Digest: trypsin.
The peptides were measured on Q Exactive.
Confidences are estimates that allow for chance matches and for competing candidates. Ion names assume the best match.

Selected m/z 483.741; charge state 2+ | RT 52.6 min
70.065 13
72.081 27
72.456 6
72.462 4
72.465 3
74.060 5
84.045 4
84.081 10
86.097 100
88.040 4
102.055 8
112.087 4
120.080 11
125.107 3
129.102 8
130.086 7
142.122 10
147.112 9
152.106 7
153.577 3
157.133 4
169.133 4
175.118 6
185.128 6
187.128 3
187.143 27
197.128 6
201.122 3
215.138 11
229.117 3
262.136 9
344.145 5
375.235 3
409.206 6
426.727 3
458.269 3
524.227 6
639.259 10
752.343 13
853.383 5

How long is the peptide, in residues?
Length: 8 residues.

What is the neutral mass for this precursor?
It is 965.467 Da, since (m/z − 1.00728) × 2 gives that value.

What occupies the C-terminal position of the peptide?
Lysine (K).

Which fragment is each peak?
147.11 -> y1 +K | 262.14 -> y2 +D | 409.21 -> y3 +F | 524.23 -> y4 +D | 639.26 -> y5 +D | 752.34 -> y6 +I | 853.38 -> y7 +T | 215.14 -> b2 +LT | 129.10 -> y1-H2O | 130.09 -> y1-NH3 | 197.13 -> b2-H2O | 187.14 -> a2 | 201.12 -> internal-ID-CO | 229.12 -> internal-ID | 344.15 -> internal-IDD | 74.06 -> Imm-T | 84.08 -> Imm-K-NH3 | 86.10 -> Imm-L/I | 88.04 -> Imm-D | 120.08 -> Imm-F

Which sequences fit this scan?
LTIDDFDK [0.99]

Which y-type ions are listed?
y1, y2, y3, y4, y5, y6 and y7.

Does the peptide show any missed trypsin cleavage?
There are none.

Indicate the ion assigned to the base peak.
At m/z 86.097 the ion is Imm-L/I, which denotes the immonium ion of leucine or isoleucine.